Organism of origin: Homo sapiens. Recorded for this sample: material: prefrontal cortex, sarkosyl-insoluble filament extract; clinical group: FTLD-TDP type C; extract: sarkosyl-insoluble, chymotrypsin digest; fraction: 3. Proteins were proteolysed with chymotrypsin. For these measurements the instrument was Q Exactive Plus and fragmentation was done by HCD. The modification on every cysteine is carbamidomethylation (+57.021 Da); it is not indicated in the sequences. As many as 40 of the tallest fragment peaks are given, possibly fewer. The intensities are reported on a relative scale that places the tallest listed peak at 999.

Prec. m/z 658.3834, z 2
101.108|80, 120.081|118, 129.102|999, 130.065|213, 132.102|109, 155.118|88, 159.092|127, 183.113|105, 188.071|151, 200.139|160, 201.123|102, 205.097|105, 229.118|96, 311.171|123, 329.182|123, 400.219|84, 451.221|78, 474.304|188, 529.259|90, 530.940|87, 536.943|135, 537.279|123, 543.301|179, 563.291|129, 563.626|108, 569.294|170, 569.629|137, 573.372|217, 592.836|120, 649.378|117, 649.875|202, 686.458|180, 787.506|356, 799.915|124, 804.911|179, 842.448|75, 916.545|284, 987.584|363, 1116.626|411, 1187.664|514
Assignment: KAEAETLVSRVL
P(correct): 99%
Modifications: none; Error: +1.2 ppm; Explained intensity: 54%; Bonds covered: 10 of 11; Protein: Choline dehydrogenase, mitochondrial (CHDH, Q8NE62); Protein's organism: Homo sapiens; Observed mass: 1314.752 Da; Order not shown by the fragments: S9-R10
Fragment assignments: 101.11 a1, 132.10 y1, 183.11 b2-NH3, 200.14 b2, 311.17 b3-H2O, 329.18 b3, 400.22 b4, 474.30 y4, 529.26 b5, 543.30 b10^2+, 573.37 y5, 592.84 b11^2+, 649.38 precursor-H2O^2+, 649.88 precursor-NH3^2+, 686.46 y6, 787.51 y7, 916.55 y8, 987.58 y9, 1116.63 y10, 1187.66 y11